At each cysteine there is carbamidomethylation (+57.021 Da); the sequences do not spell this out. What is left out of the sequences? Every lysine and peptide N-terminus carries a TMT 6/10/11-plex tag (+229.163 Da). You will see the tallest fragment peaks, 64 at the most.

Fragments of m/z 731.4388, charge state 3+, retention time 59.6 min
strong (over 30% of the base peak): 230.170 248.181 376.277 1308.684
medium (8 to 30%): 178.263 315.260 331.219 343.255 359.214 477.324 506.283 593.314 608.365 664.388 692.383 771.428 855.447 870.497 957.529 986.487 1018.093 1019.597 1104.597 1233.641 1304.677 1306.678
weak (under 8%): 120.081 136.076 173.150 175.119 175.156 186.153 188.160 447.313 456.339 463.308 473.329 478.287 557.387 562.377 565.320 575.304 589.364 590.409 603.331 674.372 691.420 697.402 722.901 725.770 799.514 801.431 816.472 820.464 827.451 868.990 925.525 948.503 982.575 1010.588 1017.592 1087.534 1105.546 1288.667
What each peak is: 376.28 (y1+ +K) | 463.31 (y2+ +S) | 562.38 (y3+ +V) | 691.42 (y4+ +E) | 820.46 (y5+ +E) | 589.36 (y6++ +K) | 697.40 (y8++ +SE) | 868.99 (y11++ +TLE) | 925.53 (y12++ +L) | 343.26 (b1+ +L) | 456.34 (b2+ +L) | 557.39 (b3+ +T) | 799.51 (b5+ +LE) | 315.26 (a1+) | 725.77 (parent-NH3+++) | 230.17 (tag ion)
Likeliest peptide: LLTLESEKEEVSK (almost certain, 99%)
Modifications: only the fixed ones
Elemental formula: C89[13C]12H173N18[15N]3O31
Precursor error: +1.2 ppm
Matched intensity: 28%
Order not fixed by the main ion series: L4-E5, S6-E7
Further peaks fit a co-eluting peptide: EFSVYMTK/2 at m/z 731.91, with 477.32 (y2+) | 506.28 (b2+) | 593.31 (b3+) | 608.37 (y3+) | 692.38 (b4+) | 771.43 (y4+) | 855.45 (b5+) | 870.50 (y5+) | 957.53 (y6+) | 986.49 (b6+) | 1087.53 (b7+) | 1104.60 (y7+)

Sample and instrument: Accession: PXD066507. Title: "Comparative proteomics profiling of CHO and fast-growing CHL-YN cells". The biological source of the sample is Cricetulus griseus. RIPA lysis, DTT/iodoacetamide, SP3 cleanup, on-bead trypsin digestion, TMT10plex labelling, pooling, basic reversed-phase fractionation into 24 fractions; nanoLC C18 90 min gradient, Orbitrap Fusion Lumos, data-dependent top-15 HCD MS2. Conditions of this sample: tmt channels: CHO-K1-IgG cells, CHL-YN-IgG cells, lung tissue (triplicates); fraction: 12. Enzyme: trypsin. The mass spectrometer used was Orbitrap Fusion Lumos, with HCD as the fragmentation method.